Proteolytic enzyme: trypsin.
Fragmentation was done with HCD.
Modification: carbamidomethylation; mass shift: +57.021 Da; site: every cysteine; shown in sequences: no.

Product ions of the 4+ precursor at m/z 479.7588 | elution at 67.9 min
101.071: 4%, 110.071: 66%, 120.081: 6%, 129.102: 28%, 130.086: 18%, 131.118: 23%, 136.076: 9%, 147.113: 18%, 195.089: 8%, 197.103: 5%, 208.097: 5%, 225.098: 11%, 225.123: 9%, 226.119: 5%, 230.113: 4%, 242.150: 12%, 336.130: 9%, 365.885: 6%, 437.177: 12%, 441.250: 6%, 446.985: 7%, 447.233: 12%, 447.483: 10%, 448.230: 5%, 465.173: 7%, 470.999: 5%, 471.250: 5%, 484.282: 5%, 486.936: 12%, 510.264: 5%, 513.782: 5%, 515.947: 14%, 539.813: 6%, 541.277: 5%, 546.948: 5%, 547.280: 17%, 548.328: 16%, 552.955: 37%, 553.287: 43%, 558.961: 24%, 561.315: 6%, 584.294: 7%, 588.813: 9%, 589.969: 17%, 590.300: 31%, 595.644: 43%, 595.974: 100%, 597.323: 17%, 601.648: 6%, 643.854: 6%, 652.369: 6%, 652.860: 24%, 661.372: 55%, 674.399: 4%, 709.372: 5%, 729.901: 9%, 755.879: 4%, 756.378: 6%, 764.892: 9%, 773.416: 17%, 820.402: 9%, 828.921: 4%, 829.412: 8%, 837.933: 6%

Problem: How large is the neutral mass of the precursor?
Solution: Using (m/z − 1.00728) × 4, the mass is 1915.006 Da.

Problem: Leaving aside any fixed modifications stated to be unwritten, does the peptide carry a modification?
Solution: No modifications to list.

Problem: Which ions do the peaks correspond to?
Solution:
y1 +K: 147.113
y8++: 548.328
y8+++: 365.885
y10++ +PE: 661.372
y10+++: 441.250
y11++ +H: 729.901
y11+++: 486.936
y12++ +S: 773.416
y12+++: 515.947
y13++ +E: 837.933
y13+++: 558.961
y14+++ +Q: 601.648
b2 +IQ: 242.150
y1-H2O: 129.102
y1-NH3: 130.086
y8-NH3++: 539.813
y10-H2O++: 652.369
y10-NH3++: 652.860
b2-NH3: 225.123
immonium Q: 101.071
immonium H: 110.071
immonium F: 120.081
immonium Y: 136.076

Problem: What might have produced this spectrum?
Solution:
- IQESHPELRRVYFNK: 99%

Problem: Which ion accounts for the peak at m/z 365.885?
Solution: At m/z 365.885 the ion is y8+++, which denotes the last 8 residues (LRRVYFNK), charge 3+.